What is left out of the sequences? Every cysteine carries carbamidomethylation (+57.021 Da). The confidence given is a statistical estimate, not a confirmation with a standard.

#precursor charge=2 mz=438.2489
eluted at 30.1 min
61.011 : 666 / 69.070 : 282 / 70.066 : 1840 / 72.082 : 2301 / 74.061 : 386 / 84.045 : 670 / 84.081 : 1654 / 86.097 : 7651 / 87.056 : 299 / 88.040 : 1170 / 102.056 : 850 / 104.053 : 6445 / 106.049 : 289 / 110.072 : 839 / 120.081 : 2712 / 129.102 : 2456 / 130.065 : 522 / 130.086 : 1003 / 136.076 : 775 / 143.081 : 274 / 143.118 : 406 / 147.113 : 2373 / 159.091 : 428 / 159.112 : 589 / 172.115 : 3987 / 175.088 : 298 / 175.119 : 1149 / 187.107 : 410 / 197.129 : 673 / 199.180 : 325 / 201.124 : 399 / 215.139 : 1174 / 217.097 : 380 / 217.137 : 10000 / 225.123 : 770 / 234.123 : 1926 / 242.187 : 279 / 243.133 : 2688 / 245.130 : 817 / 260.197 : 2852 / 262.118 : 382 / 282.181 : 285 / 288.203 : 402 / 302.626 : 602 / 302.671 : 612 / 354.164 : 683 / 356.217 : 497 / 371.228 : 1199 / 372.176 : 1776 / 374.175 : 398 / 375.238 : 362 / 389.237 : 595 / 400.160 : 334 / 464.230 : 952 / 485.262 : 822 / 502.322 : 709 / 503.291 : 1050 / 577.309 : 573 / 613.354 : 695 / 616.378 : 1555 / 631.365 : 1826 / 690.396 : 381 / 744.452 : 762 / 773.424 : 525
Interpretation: MIEIEIK - 0.99
Chemical formula: C39H70N8O12S
Mass error: -0.2 ppm
Explained intensity: 62%
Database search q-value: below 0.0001
From protein: Fragile X mental retardation syndrome (EmuJ_000524600, A0A068Y0H2)
Location: 1-7
Protein's organism: Echinococcus multilocularis
Neutral mass: 874.483 Da
Assigned peaks: a2 (217.137), immonium L/I (86.097), immonium M (104.053), y2 (260.197), internal-IE (243.133), y1-H2O (129.102), y1 (147.113), y5 (631.365), internal-EIE (372.176), immonium K-NH3 (84.081), y3-H2O (371.228), internal-IE-CO (215.139), y1-NH3 (130.086), immonium E (102.056), internal-IEIE (485.262), b2 (245.130), internal-IE-H2O (225.123), y6 (744.452), y4 (502.322), y5-H2O (613.354), internal-EIE-H2O (354.164), immonium E-H2O (84.045), y3 (389.237), internal-IEI (356.217), b3 (374.175), y2-H2O (242.187)

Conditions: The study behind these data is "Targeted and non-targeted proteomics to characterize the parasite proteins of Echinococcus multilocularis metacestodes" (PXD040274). The specimen is from Echinococcus multilocularis. Sample details: material: metacestode vesicle tissue; method: nanoLC C18, Q Exactive, data-dependent label-free. The peptides result from digestion with trypsin. MS/MS fragmentation: HCD.